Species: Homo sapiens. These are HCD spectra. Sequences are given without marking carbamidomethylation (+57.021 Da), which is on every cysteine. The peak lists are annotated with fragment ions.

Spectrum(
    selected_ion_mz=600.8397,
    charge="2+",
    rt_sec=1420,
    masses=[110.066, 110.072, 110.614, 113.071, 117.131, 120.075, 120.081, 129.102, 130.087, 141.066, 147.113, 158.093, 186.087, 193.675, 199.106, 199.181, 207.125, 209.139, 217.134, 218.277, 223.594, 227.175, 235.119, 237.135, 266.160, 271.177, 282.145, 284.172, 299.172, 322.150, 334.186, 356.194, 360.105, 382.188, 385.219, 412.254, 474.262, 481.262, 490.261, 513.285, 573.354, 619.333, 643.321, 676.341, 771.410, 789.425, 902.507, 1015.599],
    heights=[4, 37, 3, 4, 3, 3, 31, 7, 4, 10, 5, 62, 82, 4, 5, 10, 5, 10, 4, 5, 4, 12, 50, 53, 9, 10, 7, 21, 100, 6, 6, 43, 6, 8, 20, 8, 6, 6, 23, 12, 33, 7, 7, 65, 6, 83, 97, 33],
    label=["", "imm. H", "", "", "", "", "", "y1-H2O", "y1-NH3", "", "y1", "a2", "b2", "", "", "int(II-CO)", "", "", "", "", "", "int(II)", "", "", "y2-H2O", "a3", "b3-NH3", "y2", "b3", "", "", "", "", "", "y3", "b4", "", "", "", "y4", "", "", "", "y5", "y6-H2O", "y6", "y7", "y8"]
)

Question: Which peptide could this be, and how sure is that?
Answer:
- NAIIIYQTHK (very high)

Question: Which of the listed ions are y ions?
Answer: y1, y2, y3, y4, y5, y6, y7 and y8.

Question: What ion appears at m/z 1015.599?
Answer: You are looking at y8 at m/z 1015.599, which corresponds to the last 8 residues (IIIYQTHK), charge 1+.

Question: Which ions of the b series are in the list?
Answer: b2, b3 and b4.

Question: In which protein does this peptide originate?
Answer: Ceramide transfer protein (CERT1, Q9Y5P4), residues 487 to 496.